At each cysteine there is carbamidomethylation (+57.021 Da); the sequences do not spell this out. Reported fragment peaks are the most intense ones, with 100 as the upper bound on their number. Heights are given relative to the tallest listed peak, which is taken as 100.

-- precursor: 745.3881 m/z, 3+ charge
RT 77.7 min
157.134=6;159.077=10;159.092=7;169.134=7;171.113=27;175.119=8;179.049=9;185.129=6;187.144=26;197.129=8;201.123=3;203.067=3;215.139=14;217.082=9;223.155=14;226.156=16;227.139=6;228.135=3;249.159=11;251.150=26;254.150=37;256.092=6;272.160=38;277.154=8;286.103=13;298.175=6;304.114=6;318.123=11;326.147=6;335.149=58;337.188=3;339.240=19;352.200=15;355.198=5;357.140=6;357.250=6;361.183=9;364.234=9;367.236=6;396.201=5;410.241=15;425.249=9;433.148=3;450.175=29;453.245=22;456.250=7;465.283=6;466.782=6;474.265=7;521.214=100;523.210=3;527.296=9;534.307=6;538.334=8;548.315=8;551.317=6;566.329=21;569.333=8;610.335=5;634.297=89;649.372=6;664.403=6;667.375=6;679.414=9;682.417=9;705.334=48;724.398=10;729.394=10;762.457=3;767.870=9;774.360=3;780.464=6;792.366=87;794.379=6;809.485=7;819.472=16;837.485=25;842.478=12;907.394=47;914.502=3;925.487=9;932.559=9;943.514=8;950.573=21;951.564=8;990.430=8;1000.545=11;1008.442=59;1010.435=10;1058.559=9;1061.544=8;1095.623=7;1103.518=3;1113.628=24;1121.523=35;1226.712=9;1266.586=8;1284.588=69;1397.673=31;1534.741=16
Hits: {"LGTLTTLHIYLTDSALADRC": 0.99}
Formula: C97H160N26O32S
Calculated mass: 2233.1413 Da
Matched intensity: 79%
From protein: Uncharacterized protein (DPMN_165469, A0A9D4EVD6)
Protein positions: 272-291
Protein's organism: Dreissena polymorpha
Peak labels: 157.134 [internal AL-CO] | 159.077 [internal GT] | 171.113 [b2] | 179.049 [y1] | 185.129 [internal AL] | 187.144 [internal TL-CO] | 197.129 [internal TL-H2O] | 203.067 [internal DS] | 215.139 [internal TL] | 217.082 [internal TD] | 223.155 [internal LH-CO] | 249.159 [internal IY-CO] | 251.150 [internal LH] | 254.150 [b3-H2O] | 272.160 [b3] | 277.154 [internal IY] | 286.103 [internal TDS-H2O] | 304.114 [internal TDS] | 318.123 [y2-NH3] | 335.149 [y2] | 352.200 [internal TLH] | 364.234 [internal LHI] | 367.236 [b4-H2O] | 410.241 [b8-H2O^2] | 433.148 [y3-NH3] | 450.175 [y3] | 453.245 [internal TTLH] | 465.283 [internal TLHI] | 466.782 [b9-H2O^2] | 521.214 [y4] | 527.296 [internal LHIY] | 548.315 [b10-H2O^2] | 569.333 [b6-H2O] | 634.297 [y5] | 682.417 [b7-H2O] | 705.334 [y6] | 767.870 [y13^2] | 774.360 [y7-H2O] | 792.366 [y7] | 809.485 [a8] | 819.472 [b8-H2O] | 837.485 [b8] | 907.394 [y8] | 932.559 [b9-H2O] | 950.573 [b9] | 990.430 [y9-H2O] | 1008.442 [y9] | 1095.623 [b10-H2O] | 1103.518 [y10-H2O] | 1113.628 [b10] | 1121.523 [y10] | 1226.712 [b11] | 1266.586 [y11-H2O] | 1284.588 [y11] | 1397.673 [y12] | 1534.741 [y13]

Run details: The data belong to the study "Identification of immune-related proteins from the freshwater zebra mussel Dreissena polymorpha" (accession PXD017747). Sampled organism(s): Dreissena polymorpha. The enzyme used for digestion was trypsin. Instrument: Q Exactive HF.